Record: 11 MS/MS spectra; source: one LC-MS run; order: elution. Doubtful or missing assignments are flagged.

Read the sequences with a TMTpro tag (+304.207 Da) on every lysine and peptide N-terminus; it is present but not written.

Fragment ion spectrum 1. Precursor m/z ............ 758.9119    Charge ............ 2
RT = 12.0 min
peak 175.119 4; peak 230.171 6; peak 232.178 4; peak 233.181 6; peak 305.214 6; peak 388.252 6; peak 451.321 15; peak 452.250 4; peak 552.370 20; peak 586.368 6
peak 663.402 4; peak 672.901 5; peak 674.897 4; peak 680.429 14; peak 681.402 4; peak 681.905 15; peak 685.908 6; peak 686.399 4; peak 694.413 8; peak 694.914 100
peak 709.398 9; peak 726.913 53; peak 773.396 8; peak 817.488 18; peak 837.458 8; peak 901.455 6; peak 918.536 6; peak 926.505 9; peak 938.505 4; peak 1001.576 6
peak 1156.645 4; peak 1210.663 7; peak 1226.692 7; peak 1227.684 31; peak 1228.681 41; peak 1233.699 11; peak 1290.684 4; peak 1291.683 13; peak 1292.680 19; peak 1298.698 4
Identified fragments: y1 (451.321) | y2 (552.370) | y3 (680.429) | y4 (817.488) | y5 (918.536) | b1 (452.250) | y3-NH3 (663.402) | y6-CH4SO (1001.576) | b4-CH4SO (773.396) | b5-CH4SO (901.455) | prec-CH4SO²⁺ (726.913) | intact tag (305.214)
Rank 1: M[Oxidation]M[Oxidation]THQTK
Estimated confidence: 0.99
Monoisotopic mass: 1515.8035 Da | Precursor mass error: +3.8 ppm

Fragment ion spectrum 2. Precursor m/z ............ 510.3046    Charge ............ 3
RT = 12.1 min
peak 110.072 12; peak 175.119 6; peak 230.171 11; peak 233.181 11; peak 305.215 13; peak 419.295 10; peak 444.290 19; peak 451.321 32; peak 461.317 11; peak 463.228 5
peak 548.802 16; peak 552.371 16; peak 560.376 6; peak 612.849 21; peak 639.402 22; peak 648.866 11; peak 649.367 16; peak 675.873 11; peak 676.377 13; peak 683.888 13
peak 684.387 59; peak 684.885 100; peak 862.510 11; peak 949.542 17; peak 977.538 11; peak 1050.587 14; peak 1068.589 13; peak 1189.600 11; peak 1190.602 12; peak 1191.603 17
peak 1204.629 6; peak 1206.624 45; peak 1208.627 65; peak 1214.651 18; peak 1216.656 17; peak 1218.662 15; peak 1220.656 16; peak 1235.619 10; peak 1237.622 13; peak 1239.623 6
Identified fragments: y1 (451.321) | y2 (552.371) | y3 (639.402) | y8 (1068.589) | b1 (461.317) | b7 (977.538) | y8-H2O (1050.587) | a7 (949.542) | intact tag (305.215)
Rank 1: RPSSSASTK
Estimated confidence: 0.99
Monoisotopic mass: 1527.8866 Da | Precursor mass error: +3.5 ppm

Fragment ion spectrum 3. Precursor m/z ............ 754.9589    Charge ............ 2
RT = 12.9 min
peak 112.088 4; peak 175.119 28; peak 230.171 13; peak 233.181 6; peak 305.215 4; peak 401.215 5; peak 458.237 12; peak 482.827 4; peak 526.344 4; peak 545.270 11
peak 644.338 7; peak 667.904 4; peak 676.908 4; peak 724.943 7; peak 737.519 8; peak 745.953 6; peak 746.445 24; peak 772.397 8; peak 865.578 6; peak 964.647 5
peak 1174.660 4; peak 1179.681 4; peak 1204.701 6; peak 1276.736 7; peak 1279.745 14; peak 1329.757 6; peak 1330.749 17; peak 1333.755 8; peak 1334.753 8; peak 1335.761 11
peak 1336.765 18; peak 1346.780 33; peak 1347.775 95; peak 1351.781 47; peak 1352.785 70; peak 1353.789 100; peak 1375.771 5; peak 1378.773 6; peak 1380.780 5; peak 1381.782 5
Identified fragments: y1 (175.119) | y3 (401.215) | y4 (458.237) | y5 (545.270) | y6 (644.338) | y7 (772.397) | b1 (737.519) | b2 (865.578) | b3 (964.647) | b4²⁺ (526.344) | b7²⁺ (667.904) | prec-H2O²⁺ (745.953) | prec-NH3²⁺ (746.445) | Imm-R-NH3 (112.088) | intact tag (305.215)
Rank 1: KQVSGPER
Estimated confidence: 0.99
Monoisotopic mass: 1507.8968 Da | Precursor mass error: +4.3 ppm

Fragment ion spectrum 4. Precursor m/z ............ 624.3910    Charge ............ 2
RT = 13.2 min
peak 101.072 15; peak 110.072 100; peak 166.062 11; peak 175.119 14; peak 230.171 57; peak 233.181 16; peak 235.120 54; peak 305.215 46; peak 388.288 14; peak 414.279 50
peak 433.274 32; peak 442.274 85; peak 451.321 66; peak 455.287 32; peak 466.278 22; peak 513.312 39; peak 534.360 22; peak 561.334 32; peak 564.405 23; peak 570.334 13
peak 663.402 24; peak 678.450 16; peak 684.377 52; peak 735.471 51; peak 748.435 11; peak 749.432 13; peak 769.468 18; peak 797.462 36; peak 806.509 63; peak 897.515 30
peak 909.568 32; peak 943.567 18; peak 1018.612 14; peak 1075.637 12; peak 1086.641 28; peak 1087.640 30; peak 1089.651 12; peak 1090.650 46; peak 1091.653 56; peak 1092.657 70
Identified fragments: y1 (451.321) | y4 (678.450) | y5 (735.471) | y6 (806.509) | b1 (442.274) | b2 (513.312) | b3 (570.334) | b6 (797.462) | a1 (414.279) | a6 (769.468) | Imm-H (110.072) | intact tag (305.215)
Rank 1: HAGGLGK
Estimated confidence: 0.60
Close rivals: HAGGGLK, 0.30

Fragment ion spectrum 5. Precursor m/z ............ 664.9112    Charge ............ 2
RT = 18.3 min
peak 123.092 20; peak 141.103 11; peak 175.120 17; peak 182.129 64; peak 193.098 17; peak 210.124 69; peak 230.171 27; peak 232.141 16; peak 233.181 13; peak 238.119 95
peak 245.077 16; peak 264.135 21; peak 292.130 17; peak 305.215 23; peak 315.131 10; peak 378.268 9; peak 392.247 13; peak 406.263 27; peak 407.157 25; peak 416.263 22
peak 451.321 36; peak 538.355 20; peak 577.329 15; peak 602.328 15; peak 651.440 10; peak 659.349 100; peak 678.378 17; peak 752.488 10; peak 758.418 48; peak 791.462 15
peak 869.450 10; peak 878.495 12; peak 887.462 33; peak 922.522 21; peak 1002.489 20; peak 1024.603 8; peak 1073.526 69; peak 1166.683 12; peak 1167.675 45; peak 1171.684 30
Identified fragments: y1 (451.321) | y2 (538.355) | y3 (651.440) | y4 (752.488) | b1 (392.247) | b3 (577.329) | b4 (678.378) | b5 (791.462) | b6 (878.495) | intact tag (305.215)
Rank 1: SGQTLSK
Estimated confidence: 0.90
Monoisotopic mass: 1327.7957 Da | Precursor mass error: +9.2 ppm

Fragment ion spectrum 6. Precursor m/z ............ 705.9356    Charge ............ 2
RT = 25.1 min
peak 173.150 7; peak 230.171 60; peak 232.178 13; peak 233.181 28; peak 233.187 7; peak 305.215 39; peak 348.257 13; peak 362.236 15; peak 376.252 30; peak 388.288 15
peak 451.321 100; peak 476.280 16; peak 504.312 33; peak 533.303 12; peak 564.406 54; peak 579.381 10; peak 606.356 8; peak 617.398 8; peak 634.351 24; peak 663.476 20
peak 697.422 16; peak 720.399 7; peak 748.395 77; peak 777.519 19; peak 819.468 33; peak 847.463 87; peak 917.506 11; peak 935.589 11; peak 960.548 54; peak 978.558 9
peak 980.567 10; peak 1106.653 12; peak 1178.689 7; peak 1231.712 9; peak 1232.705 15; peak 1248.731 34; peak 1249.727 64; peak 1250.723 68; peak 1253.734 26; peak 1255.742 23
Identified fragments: y1 (451.321) | y2 (564.406) | y3 (663.476) | y4 (777.519) | y6 (935.589) | b1 (362.236) | b2 (476.280) | b3 (533.303) | b4 (634.351) | b5 (748.395) | b6 (847.463) | b7 (960.548) | a4 (606.356) | a5 (720.399) | a6 (819.468) | prec-NH3²⁺ (697.422) | intact tag (305.215)
Rank 1: GNGTNVIK
Estimated confidence: 0.99
Monoisotopic mass: 1409.8488 Da | Precursor mass error: +5.6 ppm

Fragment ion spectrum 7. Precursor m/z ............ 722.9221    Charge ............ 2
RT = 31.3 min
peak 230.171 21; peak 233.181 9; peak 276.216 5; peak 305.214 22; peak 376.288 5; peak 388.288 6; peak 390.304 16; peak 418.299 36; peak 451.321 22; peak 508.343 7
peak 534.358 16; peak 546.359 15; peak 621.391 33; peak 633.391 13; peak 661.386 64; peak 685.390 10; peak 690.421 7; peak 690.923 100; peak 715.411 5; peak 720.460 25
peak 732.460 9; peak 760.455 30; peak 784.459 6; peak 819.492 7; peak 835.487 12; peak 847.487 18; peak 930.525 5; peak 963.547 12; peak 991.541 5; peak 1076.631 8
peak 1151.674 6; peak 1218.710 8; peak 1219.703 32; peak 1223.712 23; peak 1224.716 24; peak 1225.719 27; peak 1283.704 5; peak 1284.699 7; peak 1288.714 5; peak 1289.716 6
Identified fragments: y1 (451.321) | y3 (685.390) | y4 (784.459) | b1 (418.299) | b2 (546.359) | b3 (661.386) | b4 (760.455) | b5 (847.487) | y2-CH4SO (534.358) | y3-CH4SO (621.391) | y4-CH4SO (720.460) | y5-CH4SO (835.487) | y6-CH4SO (963.547) | b6-CH4SO (930.525) | a1 (390.304) | a3 (633.391) | a4 (732.460) | a5 (819.492) | prec-CH4SO²⁺ (690.923) | intact tag (305.214)
Rank 1: LQDVSM[Oxidation]K
Estimated confidence: 0.99
Monoisotopic mass: 1443.8252 Da | Precursor mass error: +3.0 ppm

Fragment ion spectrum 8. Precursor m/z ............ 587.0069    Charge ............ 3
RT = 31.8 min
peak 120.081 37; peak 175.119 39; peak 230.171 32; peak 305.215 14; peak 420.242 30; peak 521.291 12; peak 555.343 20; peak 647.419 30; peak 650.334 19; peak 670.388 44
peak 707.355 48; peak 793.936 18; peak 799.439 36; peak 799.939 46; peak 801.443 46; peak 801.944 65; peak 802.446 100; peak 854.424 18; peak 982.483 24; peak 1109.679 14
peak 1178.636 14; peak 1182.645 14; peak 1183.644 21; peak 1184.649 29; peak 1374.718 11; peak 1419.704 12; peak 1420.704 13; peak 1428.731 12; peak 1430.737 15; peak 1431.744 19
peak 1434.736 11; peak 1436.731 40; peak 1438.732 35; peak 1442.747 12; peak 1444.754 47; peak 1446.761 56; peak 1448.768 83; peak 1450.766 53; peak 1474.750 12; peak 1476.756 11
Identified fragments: y1 (175.119) | y7 (1109.679) | y7²⁺ (555.343) | y9²⁺ (670.388) | b1 (420.242) | b2 (521.291) | b3 (650.334) | b4 (707.355) | b5 (854.424) | b6 (982.483) | y3-NH3 (647.419) | Imm-F (120.081) | intact tag (305.215)
Rank 1: DTEGFQIGKR
Estimated confidence: 0.99
Monoisotopic mass: 1757.9921 Da | Precursor mass error: +3.8 ppm

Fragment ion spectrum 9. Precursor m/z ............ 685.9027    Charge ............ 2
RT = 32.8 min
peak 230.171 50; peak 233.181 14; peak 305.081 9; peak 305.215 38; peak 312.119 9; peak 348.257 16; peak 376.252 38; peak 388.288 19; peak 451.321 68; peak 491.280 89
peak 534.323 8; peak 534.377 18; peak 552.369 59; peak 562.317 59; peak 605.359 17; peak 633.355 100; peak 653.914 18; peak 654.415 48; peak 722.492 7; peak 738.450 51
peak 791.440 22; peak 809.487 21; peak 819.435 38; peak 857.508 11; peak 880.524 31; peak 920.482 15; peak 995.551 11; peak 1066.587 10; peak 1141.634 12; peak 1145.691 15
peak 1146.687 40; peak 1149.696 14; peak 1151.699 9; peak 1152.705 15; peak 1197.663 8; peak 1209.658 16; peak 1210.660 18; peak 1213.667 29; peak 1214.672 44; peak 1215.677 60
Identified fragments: y1 (451.321) | y2 (552.369) | y3 (738.450) | y4 (809.487) | y5 (880.524) | y6 (995.551) | b1 (376.252) | b2 (491.280) | b3 (562.317) | b4 (633.355) | b5 (819.435) | b6 (920.482) | a1 (348.257) | a3 (534.323) | a4 (605.359) | a5 (791.440) | intact tag (305.215)
Rank 1: ADAAWTK
Estimated confidence: 0.99
Monoisotopic mass: 1369.7851 Da | Precursor mass error: +4.2 ppm

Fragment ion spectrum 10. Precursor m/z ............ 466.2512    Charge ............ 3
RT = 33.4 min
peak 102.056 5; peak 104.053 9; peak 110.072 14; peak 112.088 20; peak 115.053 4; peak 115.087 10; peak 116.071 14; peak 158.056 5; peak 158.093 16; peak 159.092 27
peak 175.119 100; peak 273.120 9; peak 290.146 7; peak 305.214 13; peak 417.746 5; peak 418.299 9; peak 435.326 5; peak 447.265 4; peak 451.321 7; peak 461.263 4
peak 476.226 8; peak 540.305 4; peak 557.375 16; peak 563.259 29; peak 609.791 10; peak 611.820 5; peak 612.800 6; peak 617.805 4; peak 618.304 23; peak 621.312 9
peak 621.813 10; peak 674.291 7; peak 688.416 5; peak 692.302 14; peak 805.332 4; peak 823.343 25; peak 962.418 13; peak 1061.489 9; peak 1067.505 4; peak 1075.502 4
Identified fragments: y1 (175.119) | y2 (290.146) | y3 (476.226) | y4 (563.259) | y5 (692.302) | y6 (823.343) | b1 (418.299) | b4²⁺ (417.746) | b5²⁺ (461.263) | b7²⁺ (611.820) | y1-NH3 (158.093) | y2-NH3 (273.120) | y5-H2O (674.291) | y6-H2O (805.332) | y7-NH3 (962.418) | b2-NH3 (557.375) | b3-NH3 (688.416) | Imm-E (102.056) | Imm-M (104.053) | Imm-R-NH3 (112.088) | Imm-W (159.092) | intact tag (305.214)
Rank 1: LRMESWDR
Estimated confidence: 0.99
Monoisotopic mass: 1395.7254 Da | Precursor mass error: +4.6 ppm

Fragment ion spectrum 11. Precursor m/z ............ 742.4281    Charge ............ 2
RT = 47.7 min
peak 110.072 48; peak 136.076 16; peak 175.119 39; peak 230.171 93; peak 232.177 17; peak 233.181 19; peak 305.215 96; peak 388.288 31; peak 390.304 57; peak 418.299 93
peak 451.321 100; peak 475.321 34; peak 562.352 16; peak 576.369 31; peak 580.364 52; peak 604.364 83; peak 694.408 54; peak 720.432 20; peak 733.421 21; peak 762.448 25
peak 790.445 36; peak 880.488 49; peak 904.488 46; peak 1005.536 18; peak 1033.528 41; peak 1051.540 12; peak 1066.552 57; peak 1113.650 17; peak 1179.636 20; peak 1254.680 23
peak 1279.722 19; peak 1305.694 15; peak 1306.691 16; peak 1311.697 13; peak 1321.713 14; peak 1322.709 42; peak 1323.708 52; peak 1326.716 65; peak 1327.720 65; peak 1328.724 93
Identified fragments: y1 (451.321) | y2 (580.364) | y3 (694.408) | y4 (880.488) | y6 (1066.552) | b1 (418.299) | b2 (475.321) | b3 (604.364) | b4 (790.445) | b5 (904.488) | b6 (1033.528) | y2-H2O (562.352) | a1 (390.304) | a3 (576.369) | a4 (762.448) | a6 (1005.536) | prec-H2O²⁺ (733.421) | intact tag (305.215)
Rank 1: LGEWNEK
Estimated confidence: 0.99
Monoisotopic mass: 1482.8328 Da | Precursor mass error: +6.0 ppm

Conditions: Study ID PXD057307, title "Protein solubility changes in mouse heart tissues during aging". organism=Mus musculus. Sample conditions: material: heart tissue; fraction: 40. Cleavage enzyme: trypsin. The mass spectrometer used was Q Exactive HF, with HCD as the fragmentation method.